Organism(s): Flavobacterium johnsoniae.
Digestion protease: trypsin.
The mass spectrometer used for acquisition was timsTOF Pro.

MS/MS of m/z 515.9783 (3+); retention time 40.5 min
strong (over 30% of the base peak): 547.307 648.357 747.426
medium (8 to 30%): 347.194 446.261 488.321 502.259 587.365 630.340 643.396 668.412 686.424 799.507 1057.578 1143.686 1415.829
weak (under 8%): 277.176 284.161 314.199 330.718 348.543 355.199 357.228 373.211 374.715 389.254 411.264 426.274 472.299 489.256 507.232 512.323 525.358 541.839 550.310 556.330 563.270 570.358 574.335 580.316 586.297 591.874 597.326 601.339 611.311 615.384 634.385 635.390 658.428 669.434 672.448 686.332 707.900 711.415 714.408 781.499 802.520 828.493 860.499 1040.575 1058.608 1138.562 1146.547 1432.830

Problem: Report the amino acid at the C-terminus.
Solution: Lysine, written K.

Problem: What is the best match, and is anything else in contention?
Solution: IFKVPTIVTTVAEK - 0.99

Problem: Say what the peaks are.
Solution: 347.194 = y3; 373.211 = internal TTVA; 389.254 = b3; 426.274 = internal KVPT; 446.261 = y4; 488.321 = b4; 541.839 = b10-H2O++; 547.307 = y5; 630.340 = y6-H2O; 634.385 = y12-H2O++; 643.396 = y12++; 648.357 = y6; 658.428 = a6; 668.412 = b6-H2O; 686.424 = b6; 747.426 = y7; 781.499 = b7-H2O; 799.507 = b7; 860.499 = y8; 1058.608 = y10; 1415.829 = y13-NH3; 1432.830 = y13

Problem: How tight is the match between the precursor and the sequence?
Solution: Calculation gives m/z 515.9799, hence an error of -3.0 ppm.

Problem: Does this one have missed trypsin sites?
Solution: 1 found, after K3.

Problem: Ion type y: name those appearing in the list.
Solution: y3, y4, y5, y6, y7, y8, y10, y12 and y13.